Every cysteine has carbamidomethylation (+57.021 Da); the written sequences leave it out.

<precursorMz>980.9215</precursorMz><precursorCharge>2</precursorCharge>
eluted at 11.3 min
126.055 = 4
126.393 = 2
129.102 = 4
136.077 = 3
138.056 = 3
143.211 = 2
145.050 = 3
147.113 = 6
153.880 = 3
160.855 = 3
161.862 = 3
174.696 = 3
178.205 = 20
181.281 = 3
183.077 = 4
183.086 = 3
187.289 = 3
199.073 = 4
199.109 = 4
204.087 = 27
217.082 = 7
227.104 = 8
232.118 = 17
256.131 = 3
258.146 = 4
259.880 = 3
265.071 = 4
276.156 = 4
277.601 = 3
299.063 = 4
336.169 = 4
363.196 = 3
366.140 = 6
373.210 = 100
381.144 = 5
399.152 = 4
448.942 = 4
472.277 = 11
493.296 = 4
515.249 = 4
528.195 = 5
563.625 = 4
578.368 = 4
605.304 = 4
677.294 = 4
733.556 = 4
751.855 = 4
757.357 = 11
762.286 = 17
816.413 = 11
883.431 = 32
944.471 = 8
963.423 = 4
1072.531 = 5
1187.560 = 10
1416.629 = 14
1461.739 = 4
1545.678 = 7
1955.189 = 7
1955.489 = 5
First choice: EASEENNDQQSQEVPEK
Probability correct: 99%
PTMs: none; Explained intensity: 37%; Precursor neutral mass: 1959.828 Da; Termini: one end was not made by the enzyme
Fragment annotation:
129.102,y1-H2O
147.113,y1
183.077,b2-H2O
258.146,y2-H2O
276.156,y2
373.210,y3
399.152,b4-H2O
472.277,y4
528.195,b5-H2O
816.413,y7
944.471,y8
1072.531,y9
1187.560,y10

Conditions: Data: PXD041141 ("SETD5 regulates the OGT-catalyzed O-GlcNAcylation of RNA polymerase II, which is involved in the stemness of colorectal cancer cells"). Sample source (organism): Homo sapiens. The study asks how SETD5 drives stemness of colorectal cancer cells and whether it mediates OGT-catalyzed O-GlcNAcylation of RNA polymerase II. For mass spectrometry, Flag-tagged SETD5 was expressed in HEK293T cells together with OGT under OGA inhibitor (Thiamet-G) treatment, immunoprecipitated, and gel-digested to map its O-GlcNAcylation sites. The sample: material: cells; genotype: overexpression of Flag-tagged SETD5 and OGT; treatment: Thiamet-G (OGA inhibitor); extract: anti-FLAG immunoprecipitation, SETD5 gel band in-gel tryptic digest. The peptides result from digestion with trypsin. Fragmentation was carried out by HCD, with Orbitrap Fusion Lumos as the instrument.